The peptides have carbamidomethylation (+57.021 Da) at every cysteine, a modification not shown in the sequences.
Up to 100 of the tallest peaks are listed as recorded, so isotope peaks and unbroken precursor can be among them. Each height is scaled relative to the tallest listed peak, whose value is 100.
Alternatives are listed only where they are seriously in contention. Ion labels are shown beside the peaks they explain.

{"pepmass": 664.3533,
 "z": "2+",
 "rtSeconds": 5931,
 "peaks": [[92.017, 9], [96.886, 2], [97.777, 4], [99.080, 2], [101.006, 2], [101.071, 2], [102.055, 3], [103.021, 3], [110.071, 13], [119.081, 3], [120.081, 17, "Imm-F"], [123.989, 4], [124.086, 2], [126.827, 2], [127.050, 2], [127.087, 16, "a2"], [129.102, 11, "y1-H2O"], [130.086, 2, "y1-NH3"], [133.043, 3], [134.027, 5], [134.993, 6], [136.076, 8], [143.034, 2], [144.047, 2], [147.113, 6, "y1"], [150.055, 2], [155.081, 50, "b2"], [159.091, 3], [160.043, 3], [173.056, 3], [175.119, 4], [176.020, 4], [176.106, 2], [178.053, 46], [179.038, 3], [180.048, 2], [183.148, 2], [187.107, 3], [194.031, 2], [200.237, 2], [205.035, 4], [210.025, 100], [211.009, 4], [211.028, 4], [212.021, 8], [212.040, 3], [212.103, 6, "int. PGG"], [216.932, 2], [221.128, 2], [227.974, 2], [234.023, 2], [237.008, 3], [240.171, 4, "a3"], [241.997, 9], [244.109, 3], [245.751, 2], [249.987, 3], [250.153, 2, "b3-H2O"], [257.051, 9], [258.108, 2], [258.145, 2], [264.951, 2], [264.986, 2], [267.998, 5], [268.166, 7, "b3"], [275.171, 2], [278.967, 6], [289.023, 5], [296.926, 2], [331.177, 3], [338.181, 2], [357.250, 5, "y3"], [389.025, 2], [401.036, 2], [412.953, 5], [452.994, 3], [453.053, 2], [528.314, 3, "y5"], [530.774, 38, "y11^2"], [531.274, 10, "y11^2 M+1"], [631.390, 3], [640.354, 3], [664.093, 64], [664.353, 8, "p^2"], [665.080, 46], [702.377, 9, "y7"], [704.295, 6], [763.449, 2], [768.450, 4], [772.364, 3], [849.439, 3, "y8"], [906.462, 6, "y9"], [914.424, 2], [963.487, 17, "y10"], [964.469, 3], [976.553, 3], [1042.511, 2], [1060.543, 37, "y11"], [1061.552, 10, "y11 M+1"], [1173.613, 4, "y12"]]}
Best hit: GPLPGGFSSGNPLK - 99%
Modified residues: none | Molecular formula: C60H94N16O18 | Precursor error: -0.9 ppm | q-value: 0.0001 | Source protein: Zinc finger and BTB domain containing 12 (Zbtb12, Q9Z150) | Residues: 318-331 | Species: Mus musculus | Order taken from the database: G1-P2, G10-N11, P12-L13

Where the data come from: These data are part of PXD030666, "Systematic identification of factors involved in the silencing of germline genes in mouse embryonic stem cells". Species sampled: Mus musculus. Lysis in Tris/NaCl/Triton buffer with sonication; anti-USP7 immunoprecipitation on Protein A/G magnetic beads; SDS elution; trypsin digestion; nanoLC-MS/MS on EASY-nLC 1000 coupled to a Q Exactive Plus. Experimental condition: material: embryonic stem cells; genotype: Usp7 knockout; treatment: anti-USP7 immunoprecipitation; extract: USP7 immunoprecipitate. Proteins were subjected to digestion with trypsin. Instrument for these spectra: Q Exactive Plus.